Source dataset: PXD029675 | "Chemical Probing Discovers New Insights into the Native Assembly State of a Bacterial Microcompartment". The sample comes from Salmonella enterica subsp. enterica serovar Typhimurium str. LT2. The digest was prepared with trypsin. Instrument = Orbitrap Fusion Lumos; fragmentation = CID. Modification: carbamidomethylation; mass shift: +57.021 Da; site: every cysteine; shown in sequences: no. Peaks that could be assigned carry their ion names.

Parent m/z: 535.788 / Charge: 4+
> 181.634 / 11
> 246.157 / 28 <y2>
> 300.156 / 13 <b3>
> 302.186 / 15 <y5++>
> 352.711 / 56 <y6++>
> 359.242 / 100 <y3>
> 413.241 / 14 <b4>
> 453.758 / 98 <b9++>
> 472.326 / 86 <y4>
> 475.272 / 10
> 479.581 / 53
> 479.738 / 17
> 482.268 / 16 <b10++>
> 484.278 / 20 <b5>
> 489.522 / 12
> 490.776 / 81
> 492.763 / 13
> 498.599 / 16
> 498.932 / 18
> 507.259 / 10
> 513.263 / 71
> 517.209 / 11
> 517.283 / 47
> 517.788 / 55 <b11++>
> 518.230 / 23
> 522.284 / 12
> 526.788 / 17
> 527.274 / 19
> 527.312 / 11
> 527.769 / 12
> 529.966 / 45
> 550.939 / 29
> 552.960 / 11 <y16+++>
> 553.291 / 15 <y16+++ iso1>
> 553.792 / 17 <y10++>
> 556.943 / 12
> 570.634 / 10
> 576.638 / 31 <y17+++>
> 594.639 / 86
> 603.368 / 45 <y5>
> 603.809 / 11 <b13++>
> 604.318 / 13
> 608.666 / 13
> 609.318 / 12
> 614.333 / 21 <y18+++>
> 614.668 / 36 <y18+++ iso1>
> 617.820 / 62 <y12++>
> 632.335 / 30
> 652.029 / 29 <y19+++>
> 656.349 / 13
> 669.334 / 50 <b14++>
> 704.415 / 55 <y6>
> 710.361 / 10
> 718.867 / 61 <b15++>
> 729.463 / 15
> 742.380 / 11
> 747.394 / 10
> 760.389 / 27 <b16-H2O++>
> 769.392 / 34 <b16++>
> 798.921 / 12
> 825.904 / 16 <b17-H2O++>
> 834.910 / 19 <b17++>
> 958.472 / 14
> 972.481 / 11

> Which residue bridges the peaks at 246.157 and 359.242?
Subtraction gives 113.085, which matches the residue mass of leucine or isoleucine (L/I) (113.084).

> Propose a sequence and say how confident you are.
GEIIATHLAGAGDMVTMIIAR
Estimated probability: 0.99

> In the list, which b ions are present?
b3, b4, b5, b9, b10, b11, b13, b14, b15, b16 and b17.